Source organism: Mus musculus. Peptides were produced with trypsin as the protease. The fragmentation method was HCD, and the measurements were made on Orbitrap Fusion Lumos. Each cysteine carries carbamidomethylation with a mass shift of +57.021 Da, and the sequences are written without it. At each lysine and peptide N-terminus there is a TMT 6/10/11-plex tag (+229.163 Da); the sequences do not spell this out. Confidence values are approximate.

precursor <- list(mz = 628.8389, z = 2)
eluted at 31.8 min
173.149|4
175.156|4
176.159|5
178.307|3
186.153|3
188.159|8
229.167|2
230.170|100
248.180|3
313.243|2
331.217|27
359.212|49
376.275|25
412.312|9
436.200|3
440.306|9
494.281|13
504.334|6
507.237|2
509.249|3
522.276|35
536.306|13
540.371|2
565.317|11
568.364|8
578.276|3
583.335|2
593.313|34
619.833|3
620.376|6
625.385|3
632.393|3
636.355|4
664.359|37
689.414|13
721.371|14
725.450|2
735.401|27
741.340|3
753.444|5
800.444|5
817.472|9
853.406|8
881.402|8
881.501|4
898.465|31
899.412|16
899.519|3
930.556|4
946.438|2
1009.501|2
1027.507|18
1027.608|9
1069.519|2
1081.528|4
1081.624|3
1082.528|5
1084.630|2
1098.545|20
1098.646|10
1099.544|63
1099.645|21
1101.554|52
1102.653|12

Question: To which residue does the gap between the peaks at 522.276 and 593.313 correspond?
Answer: The distance between the peaks is 71.037, which fits the residue mass of alanine (A), 71.037.

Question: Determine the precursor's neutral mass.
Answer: In daltons, 1255.663, from (m/z − 1.00728) × 2.

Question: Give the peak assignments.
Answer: 376.275 y1+ +K | 536.306 y2+ +C | 735.401 y5+ +AAG | 898.465 y6+ +Y | 359.212 b1+ +E | 522.276 b2+ +Y | 593.313 b3+ +A | 721.371 b5+ +AG | 881.402 b6+ +C | 331.217 a1+ | 494.281 a2+ | 565.317 a3+ | 853.406 a6+ | 619.833 precursor-H2O++ | 230.170 cleaved tag

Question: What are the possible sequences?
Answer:
- EYAAGCK | firm, 99%

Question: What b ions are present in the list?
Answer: b1, b2, b3, b5 and b6.

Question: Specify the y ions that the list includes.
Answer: y1, y2, y5 and y6.

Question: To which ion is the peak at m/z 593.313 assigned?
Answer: The identity of the m/z 593.313 peak is b3+: the first 3 residues (EYA), charge 1+.